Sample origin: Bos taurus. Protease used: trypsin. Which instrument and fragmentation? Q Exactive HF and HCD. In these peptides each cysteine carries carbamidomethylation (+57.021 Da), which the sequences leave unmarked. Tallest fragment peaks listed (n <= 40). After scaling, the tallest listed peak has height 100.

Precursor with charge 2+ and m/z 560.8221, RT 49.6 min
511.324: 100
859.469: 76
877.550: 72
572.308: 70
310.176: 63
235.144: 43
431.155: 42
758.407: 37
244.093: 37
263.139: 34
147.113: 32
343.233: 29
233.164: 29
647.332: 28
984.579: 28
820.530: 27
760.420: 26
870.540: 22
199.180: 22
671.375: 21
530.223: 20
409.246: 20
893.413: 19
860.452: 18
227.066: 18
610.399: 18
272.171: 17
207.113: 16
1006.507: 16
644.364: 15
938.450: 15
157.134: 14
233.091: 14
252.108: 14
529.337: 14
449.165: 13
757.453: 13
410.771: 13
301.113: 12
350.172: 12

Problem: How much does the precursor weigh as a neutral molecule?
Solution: Neutral mass = 2 × (m/z − 1.00728) = 1119.630 Da.

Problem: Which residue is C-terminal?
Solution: K = lysine.

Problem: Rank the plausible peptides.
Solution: DQGPLVPAPVK (0.99)

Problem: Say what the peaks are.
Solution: y5 at 511.32; y9 at 877.55; b2 at 244.09; y1 at 147.11; y3 at 343.23; y8 at 820.53; b2-17 at 227.07; y6 at 610.40; y8(2+) at 410.77; b3 at 301.11

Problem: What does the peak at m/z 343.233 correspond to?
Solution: The peak at m/z 343.233 belongs to y3, i.e. the last 3 residues (PVK), charge 1+.

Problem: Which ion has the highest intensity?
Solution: You are looking at y5 at m/z 511.324, which corresponds to the last 5 residues (PAPVK), charge 1+.